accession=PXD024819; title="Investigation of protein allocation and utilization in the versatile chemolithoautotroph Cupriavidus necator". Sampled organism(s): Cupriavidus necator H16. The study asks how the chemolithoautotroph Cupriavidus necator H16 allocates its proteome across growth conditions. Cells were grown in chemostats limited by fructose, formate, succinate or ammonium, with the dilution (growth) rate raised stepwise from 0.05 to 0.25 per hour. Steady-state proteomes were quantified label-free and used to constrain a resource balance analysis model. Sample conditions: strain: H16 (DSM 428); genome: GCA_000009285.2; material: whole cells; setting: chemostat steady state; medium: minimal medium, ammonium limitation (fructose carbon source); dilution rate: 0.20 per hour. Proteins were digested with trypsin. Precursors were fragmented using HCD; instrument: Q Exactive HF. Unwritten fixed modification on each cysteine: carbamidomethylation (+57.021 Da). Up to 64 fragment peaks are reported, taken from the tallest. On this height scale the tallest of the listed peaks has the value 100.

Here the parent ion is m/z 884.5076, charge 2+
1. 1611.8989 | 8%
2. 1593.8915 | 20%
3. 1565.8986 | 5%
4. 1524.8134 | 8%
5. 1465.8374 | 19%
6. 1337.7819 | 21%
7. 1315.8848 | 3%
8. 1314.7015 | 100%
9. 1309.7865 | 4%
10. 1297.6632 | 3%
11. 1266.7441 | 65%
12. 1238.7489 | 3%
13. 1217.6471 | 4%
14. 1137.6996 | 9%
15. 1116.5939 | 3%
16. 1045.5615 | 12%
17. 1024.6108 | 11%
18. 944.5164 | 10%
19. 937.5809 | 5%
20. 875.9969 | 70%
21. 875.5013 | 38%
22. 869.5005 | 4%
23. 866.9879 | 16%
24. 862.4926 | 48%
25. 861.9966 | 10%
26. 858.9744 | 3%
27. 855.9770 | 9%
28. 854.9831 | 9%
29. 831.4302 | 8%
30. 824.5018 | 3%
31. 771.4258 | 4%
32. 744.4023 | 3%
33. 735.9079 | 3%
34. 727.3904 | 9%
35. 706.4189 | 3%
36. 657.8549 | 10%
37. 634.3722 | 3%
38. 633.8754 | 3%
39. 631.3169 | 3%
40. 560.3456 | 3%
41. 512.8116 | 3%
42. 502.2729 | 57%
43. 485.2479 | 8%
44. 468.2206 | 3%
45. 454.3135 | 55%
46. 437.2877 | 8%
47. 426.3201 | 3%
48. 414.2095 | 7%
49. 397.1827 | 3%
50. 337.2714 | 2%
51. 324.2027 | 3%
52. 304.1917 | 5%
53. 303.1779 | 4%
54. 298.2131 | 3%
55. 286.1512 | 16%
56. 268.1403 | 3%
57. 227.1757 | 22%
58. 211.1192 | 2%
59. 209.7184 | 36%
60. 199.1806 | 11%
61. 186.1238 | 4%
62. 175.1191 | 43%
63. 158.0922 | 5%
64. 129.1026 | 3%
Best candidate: LLARPTATLSLEAQQR
Est. probability: 99%
Elemental formula: C76H134N24O24
Monoisotopic mass: 1767.0003 Da
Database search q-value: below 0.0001
What each peak is:
m/z 175.1191: y1+
m/z 303.1779: y2+
m/z 502.2729: y4+
m/z 631.3169: y5+
m/z 744.4023: y6+
m/z 831.4302: y7+
m/z 944.5164: y8+
m/z 1045.5615: y9+
m/z 1116.5939: y10+
m/z 1217.6471: y11+
m/z 1314.7015: y12+
m/z 657.8549: y12++
m/z 735.9079: y13++
m/z 771.4258: y14++
m/z 227.1757: b2+
m/z 298.2131: b3+
m/z 454.3135: b4+
m/z 824.5018: b8+
m/z 937.5809: b9+
m/z 1024.6108: b10+
m/z 512.8116: b10++
m/z 1137.6996: b11+
m/z 1266.7441: b12+
m/z 633.8754: b12++
m/z 1337.7819: b13+
m/z 1465.8374: b14+
m/z 1593.8915: b15+
m/z 158.0922: y1-NH3+
m/z 286.1512: y2-NH3+
m/z 414.2095: y3-NH3+
m/z 485.2479: y4-NH3+
m/z 727.3904: y13-NH3++
m/z 1524.8134: y14-NH3+
m/z 437.2877: b4-NH3+
m/z 706.4189: b7-NH3+
m/z 560.3456: b11-H2O++
m/z 199.1806: a2+
m/z 426.3201: a4+
m/z 1238.7489: a12+
m/z 1309.7865: a13+
m/z 1565.8986: a15+
m/z 875.5013: p-H2O++
m/z 875.9969: p-NH3++
m/z 634.3722: b12++ M+1